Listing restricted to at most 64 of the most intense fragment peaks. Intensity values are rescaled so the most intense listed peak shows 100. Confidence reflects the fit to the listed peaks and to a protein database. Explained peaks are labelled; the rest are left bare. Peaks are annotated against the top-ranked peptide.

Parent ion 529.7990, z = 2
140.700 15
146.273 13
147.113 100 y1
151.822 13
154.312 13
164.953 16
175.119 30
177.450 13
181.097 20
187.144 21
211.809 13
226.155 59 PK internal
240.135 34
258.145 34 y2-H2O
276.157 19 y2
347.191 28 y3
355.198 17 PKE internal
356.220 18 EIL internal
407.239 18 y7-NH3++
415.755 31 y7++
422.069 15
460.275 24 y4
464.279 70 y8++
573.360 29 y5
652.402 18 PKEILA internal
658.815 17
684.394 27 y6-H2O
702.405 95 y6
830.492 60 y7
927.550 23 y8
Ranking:
#1 MPKEILAEK, high, 99%
Mods: none | Share of listed intensity explained: 74% | From protein: Carboxylic ester hydrolase (LOC100050685, A0A9L0SFT5) | Protein's organism: Equus caballus | Observed mass: 1057.583 Da

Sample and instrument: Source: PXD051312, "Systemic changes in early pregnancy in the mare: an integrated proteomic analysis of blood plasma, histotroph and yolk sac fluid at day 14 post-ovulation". Sample source (organism): Equus caballus. The study examines systemic proteome changes in early equine pregnancy by comparing blood plasma from pregnant and non-pregnant Thoroughbred mares at day 14 after ovulation. Plasma results were aligned with proteomes of uterine fluid (histotroph) and conceptus yolk sac fluid from 14-day pregnant mares. Protein digestion was performed with trypsin. Method used for fragmentation: HCD.